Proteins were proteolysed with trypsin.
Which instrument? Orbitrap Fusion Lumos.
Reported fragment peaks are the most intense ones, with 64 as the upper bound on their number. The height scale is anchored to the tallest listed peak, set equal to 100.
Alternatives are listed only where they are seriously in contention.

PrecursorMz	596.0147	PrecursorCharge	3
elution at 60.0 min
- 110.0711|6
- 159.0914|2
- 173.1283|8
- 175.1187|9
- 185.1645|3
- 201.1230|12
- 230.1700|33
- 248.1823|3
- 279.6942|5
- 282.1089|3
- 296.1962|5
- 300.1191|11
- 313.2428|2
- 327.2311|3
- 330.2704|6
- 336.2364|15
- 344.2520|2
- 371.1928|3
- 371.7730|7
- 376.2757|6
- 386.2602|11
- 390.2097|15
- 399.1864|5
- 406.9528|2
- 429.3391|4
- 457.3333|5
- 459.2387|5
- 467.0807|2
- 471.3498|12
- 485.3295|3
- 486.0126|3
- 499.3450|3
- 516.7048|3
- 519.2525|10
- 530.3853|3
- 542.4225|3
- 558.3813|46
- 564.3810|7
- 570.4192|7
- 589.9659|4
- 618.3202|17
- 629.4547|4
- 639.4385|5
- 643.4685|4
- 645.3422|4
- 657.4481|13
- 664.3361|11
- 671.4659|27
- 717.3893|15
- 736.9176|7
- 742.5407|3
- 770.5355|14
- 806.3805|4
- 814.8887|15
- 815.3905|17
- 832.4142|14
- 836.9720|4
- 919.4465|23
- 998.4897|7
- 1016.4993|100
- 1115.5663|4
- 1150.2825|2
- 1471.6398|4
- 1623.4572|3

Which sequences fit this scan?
{"LSLK[+229.1629]VPSDVVEGSAR": "confident"}

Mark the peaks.
173.1283 [a(2)] | 175.1187 [y(1)] | 201.1230 [b(2)] | 230.1700 [tag ion] | 282.1089 [internal-PSD-H2O] | 296.1962 [b(3)-H2O] | 300.1191 [internal-PSD] | 327.2311 [b(4)-H2O^2] | 336.2364 [b(4)^2] | 390.2097 [y(4)] | 399.1864 [internal-VPSD] | 429.3391 [internal-K[+229.1629]V-CO] | 457.3333 [internal-K[+229.1629]V] | 471.3498 [internal-LK[+229.1629]] | 519.2525 [y(5)] | 558.3813 [internal-SLK[+229.1629]] | 570.4192 [internal-LK[+229.1629]V] | 618.3202 [y(6)] | 643.4685 [a(4)] | 657.4481 [internal-SLK[+229.1629]V] | 671.4659 [b(4)] | 717.3893 [y(7)] | 736.9176 [y(12)^2] | 742.5407 [a(5)] | 770.5355 [b(5)] | 815.3905 [y(8)-NH3] | 832.4142 [y(8)] | 836.9720 [y(14)^2] | 919.4465 [y(9)] | 998.4897 [y(10)-H2O] | 1016.4993 [y(10)] | 1115.5663 [y(11)]

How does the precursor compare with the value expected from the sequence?
The computed m/z is 596.0139; the error is therefore +1.3 ppm.